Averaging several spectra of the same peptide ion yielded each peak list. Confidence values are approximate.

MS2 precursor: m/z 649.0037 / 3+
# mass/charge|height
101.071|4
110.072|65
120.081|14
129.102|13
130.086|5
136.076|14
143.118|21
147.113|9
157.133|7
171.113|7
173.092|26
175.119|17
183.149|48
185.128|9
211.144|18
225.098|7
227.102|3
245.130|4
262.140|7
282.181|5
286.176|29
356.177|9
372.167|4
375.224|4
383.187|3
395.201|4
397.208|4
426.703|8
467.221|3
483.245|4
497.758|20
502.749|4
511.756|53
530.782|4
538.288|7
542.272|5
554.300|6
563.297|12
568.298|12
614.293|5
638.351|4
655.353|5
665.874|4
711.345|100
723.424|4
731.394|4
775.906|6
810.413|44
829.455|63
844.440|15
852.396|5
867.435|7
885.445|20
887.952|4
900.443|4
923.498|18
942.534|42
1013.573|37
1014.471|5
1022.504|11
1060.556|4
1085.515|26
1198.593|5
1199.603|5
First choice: GISHFITEHIAP[Dimethyl]FYER, 0.99
Modified residues: dimethylation on P12; Explained intensity: 40%; Bonds covered: 11 of 15; Protein: Protein SseB (sseB, P0AFZ1)
Ions assigned:
H immonium: 110.072
b9++: 511.756
y6: 810.413
a2: 143.118
b8: 885.445
y7: 923.498
y1: 175.119
y13++: 844.440
F immonium: 120.081
Y immonium: 136.076
b10++: 568.298
y13+++: 563.297
b9: 1022.504
b2: 171.113
b8-H2O: 867.435
y12++: 775.906
b5: 542.272
y4: 614.293
b6: 655.353
y14++: 887.952
SHF internal: 372.167
b4: 395.201
y8++: 530.782
y8: 1060.556
b9-H2O++: 502.749
y3: 467.221

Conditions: Taxon: Escherichia coli. The method of fragmentation was HCD.